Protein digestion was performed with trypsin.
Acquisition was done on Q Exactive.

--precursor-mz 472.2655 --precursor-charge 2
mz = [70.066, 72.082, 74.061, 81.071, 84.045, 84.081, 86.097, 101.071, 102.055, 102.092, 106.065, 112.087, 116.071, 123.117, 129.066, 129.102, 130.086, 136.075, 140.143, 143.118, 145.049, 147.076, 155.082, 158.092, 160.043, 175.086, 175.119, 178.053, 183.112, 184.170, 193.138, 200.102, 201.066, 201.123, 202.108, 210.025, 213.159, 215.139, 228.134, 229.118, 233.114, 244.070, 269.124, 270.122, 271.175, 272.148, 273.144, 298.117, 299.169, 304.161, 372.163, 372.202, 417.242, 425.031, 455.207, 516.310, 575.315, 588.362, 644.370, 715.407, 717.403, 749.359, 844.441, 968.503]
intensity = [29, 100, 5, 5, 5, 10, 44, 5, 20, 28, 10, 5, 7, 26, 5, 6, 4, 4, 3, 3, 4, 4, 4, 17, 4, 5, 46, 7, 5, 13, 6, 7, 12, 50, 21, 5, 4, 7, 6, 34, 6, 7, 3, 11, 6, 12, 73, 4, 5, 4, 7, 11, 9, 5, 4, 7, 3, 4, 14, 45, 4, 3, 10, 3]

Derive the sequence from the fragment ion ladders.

From precursor m/z 472.2655 and charge 2+, the neutral mass comes to 942.516 Da.

Starting from water plus a proton (19.018), the y series reads from the C-terminus:
y1 175.119: +156.101 = R
y2 304.161: +129.042 = E
y3 417.242: +113.081 = L/I
y4 516.310: +99.068 = V
y(n) 644.370: +128.060 = perhaps Q, or A + G (order unknown)
y(n) 715.407: +71.037 = A
y(n) 844.441: +129.034 = E
The last y ion falls 99.08 short of MH+, which corresponds to V

Result: VEA<gap 128.060>VLER, incomplete where a mass is shown. I and L are not distinguished.

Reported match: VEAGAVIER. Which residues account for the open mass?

128.060 Da is GA, whose residues add up to 128.059.
Its calculated mass is 942.513 Da, and the precursor gives 942.516.

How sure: firm
Fragment matches: y1 (175.12), y2 (304.16), y3 (417.24), y4 (516.31), y6 (644.37), y7 (715.41), y8 (844.44), b2 (229.12), y1-NH3 (158.09), a2 (201.12), int(AG-CO) (101.07), int(AG) (129.07), int(AGA) (200.10), int(VI) (213.16), int(GAV) (228.13), int(AGAV) (299.17), imm(V) (72.08), imm(E-H2O) (84.05), imm(L/I) (86.10), imm(E) (102.06), imm(R-NH3) (112.09)